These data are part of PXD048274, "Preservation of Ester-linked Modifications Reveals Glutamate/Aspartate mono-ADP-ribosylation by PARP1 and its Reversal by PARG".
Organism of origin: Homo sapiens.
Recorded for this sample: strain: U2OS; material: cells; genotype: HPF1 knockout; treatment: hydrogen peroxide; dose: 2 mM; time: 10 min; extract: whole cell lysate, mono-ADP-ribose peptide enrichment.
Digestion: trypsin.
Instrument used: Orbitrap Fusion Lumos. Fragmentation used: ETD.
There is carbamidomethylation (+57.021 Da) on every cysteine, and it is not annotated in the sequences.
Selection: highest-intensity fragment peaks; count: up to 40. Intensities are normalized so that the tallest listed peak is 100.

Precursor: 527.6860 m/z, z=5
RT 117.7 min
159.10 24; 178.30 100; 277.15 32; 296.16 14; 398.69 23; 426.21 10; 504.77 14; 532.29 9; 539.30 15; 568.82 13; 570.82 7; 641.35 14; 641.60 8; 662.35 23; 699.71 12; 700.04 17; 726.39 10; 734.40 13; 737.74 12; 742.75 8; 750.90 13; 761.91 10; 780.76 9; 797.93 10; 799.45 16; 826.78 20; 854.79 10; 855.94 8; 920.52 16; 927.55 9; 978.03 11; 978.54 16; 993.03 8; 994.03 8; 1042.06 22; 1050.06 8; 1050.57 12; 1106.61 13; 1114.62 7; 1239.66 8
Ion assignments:
| m/z | ion |
|---|---|
| 159.10 | z1 |
| 296.16 | z2 |
| 277.15 | z4++ |
| 398.69 | z6++ |
| 504.77 | z8++ |
| 568.82 | z9++ |
| 726.39 | z12++ |
| 761.91 | z13++ |
| 699.71 | z18+++ |
| 426.21 | c4 |
| 539.30 | c5 |
| 799.45 | c7 |
| 927.55 | c8 |
| 920.52 | c17++ |
| 978.03 | c18++ |
| 1042.06 | c19++ |
| 737.74 | c20+++ |
| 780.76 | c21+++ |
| 700.04 | z18+++ isotope |
| 978.54 | c18++ isotope |
First choice: GFGFILFKDAASVEKVLDQKEHR (confidence 0.99)
Modifications: none | Chemical formula: C121H188N32O34 | Calculated monoisotopic mass: 2633.3966 Da | Precursor error: -1.1 ppm | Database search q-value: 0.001 | Precursor neutral mass: 2633.394 Da | Order taken from the database: G1-F4, L6-F7, D9-A10, S12-E14, V16-L17